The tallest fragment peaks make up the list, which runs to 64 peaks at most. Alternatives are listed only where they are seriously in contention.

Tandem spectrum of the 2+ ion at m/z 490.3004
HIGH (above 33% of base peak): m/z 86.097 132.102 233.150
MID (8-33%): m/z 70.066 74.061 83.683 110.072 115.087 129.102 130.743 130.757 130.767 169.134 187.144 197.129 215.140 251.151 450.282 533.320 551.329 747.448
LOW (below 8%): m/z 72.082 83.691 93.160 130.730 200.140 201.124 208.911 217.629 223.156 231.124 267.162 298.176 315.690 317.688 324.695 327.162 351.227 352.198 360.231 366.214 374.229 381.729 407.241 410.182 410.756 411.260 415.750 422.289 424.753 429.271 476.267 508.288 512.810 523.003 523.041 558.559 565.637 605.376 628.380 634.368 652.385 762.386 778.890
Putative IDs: {"AKHLTPVTL": "confident"}
Molecular formula: C45H78N12O12
Precursor mass error: +0.0 ppm
Explained intensity: 67%
Observed mass: 978.586 Da
Peak identities: 233.150 [y2], 86.097 [imm. L/I], 132.102 [y1], 551.329 [b5], 74.061 [imm. T], 169.134 [PV-CO internal], 197.129 [PV internal], 450.282 [b4], 747.448 [b7], 70.066 [imm. P], 251.151 [HL internal], 215.140 [y2-H2O], 110.072 [imm. H], 533.320 [b5-H2O], 352.198 [HLT internal], 374.229 [b7++], 381.729 [y7-H2O++], 429.271 [y4], 298.176 [TPV internal], 411.260 [y4-H2O], 201.124 [VT internal], 223.156 [HL-CO internal], 415.750 [b8-H2O++], 267.162 [b5-H2O++], 422.289 [a4], 315.690 [b6-H2O++], 424.753 [b8++], 324.695 [b6++], 200.140 [b2], 72.082 [imm. V]

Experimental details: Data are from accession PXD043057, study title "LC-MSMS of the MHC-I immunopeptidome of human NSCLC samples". Derived from Homo sapiens. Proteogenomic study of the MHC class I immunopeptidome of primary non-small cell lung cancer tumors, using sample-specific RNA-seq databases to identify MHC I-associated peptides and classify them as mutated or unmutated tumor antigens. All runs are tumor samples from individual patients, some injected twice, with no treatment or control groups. Keep in mind that nobody digested this sample with a protease before measuring it. Note that the instrument was orbitrap.